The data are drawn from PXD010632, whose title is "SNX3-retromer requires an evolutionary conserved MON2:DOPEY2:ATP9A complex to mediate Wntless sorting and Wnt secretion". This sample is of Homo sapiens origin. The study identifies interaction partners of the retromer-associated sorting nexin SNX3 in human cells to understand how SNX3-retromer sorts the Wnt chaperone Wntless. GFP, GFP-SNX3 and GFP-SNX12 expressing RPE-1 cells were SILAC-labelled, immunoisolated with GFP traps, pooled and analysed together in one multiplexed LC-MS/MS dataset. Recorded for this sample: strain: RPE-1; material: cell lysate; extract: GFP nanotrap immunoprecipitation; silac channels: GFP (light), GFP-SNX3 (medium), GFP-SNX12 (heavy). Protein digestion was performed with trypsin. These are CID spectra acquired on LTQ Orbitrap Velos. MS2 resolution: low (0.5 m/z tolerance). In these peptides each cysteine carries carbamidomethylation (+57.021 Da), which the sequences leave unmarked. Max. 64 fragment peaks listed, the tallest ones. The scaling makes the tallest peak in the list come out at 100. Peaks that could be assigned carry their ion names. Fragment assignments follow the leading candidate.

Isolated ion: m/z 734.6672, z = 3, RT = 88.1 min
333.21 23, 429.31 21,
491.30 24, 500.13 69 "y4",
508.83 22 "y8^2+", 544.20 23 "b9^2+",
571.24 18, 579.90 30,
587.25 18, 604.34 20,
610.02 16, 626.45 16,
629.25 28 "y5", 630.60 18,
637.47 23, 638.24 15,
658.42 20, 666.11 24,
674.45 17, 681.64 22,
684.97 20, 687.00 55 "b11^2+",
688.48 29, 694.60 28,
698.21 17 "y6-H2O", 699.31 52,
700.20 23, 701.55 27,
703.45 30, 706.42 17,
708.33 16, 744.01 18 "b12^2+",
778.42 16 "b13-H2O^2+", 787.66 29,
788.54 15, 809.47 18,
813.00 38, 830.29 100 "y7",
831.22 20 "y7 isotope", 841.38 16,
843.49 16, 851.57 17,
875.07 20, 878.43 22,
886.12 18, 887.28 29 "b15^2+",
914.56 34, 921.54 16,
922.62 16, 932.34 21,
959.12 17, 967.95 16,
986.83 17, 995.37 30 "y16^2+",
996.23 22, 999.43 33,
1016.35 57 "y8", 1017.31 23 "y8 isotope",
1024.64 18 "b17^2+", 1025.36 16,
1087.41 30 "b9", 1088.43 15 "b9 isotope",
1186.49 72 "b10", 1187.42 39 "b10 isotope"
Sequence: VLM(+15.99)AQHFDEVWNSEACNK(+8.01)
Probability correct: 0.99
Mods: oxidation on M3 and a heavy SILAC label on K18; Calculated mass: 2200.9761 Da; Share of listed intensity explained: 41%; Backbone bonds with an ion: 9 of 17; Neutral mass: 2200.980 Da; Residues whose order the peaks leave open: V1-L2, M3-E9, C16-N17